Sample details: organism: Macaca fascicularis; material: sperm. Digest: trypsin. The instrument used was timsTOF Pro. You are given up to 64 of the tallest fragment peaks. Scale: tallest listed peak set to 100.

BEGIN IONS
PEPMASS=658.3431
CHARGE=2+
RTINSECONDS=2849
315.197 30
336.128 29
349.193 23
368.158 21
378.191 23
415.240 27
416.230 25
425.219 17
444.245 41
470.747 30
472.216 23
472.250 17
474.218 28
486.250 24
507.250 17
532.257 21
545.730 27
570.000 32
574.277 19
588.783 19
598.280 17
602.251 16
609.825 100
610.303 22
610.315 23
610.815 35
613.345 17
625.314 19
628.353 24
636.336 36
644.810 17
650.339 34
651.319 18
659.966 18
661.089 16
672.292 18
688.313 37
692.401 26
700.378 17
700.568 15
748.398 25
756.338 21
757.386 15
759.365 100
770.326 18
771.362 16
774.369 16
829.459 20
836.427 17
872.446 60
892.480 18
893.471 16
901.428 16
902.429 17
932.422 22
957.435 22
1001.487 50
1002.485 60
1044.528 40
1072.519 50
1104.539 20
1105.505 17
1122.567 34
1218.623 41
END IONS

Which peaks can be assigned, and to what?
609.825 y12 2+; 759.365 b8; 872.446 b9; 1002.485 b10 iso1; 1001.487 b10; 1072.519 b11; 444.245 y4; 1218.623 y12; 1044.528 a11; 688.313 b7; 315.197 y3; 628.353 y6; 1104.539 y11-NH3; 892.480 y8

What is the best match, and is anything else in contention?
PPGATYTAIEAPK (95%)

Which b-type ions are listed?
b7, b8, b9, b10 and b11.